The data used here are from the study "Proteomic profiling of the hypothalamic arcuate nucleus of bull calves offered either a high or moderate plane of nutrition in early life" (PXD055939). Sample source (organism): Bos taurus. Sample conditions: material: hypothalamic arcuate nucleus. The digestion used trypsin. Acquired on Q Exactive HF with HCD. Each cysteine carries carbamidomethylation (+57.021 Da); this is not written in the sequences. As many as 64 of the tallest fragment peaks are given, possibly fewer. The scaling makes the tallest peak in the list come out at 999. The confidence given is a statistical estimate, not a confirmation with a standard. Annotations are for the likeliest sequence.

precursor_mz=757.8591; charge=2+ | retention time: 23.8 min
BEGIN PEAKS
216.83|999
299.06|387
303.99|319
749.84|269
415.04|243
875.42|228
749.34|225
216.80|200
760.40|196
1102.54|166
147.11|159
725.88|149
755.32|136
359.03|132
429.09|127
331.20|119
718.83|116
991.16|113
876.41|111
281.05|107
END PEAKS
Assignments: 147.11 y1 +K; 760.40 y6; 875.42 y7 +D; 1102.54 y9 +NL; 755.32 b7; 749.34 prec-NH3^2; 749.84 prec-NH3^2+i
Interpretation: GPEENLDQAREEK
How sure: 90%
Chemical formula: C61H99N19O26
Calculated monoisotopic mass: 1513.7009 Da
Backbone bonds with an ion: 4 of 12
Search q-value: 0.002
Protein: Alpha-adducin (ADD1, A0A3Q1MTX3)
Species: Bos taurus
Observed mass: 1513.704 Da